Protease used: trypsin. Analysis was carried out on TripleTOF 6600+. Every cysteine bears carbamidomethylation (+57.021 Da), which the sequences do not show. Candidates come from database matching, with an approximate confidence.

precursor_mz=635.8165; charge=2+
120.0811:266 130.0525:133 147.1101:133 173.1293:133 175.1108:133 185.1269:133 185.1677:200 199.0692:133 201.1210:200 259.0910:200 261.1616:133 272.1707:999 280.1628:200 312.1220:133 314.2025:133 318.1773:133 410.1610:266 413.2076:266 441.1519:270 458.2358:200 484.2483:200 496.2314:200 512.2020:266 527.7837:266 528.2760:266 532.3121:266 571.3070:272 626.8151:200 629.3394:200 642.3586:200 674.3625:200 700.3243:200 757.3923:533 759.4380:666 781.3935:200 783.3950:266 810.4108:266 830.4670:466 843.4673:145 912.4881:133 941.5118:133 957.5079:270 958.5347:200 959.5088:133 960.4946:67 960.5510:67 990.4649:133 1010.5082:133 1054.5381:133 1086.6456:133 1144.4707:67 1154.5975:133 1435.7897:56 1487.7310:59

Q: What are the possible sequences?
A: [-17.0265]-QAEEALNTLNGK
Confidence: near certain

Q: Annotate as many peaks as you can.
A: 147.1101 -> y1 | 318.1773 -> y3 | 532.3121 -> y5 | 759.4380 -> y7 | 830.4670 -> y8 | 959.5088 -> y9 | 312.1220 -> b3 | 512.2020 -> b5 | 941.5118 -> y9-H2O | 571.3070 -> y11-H2O^2+ | 626.8151 -> precursor-H2O^2+

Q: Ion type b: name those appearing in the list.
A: b3 and b5.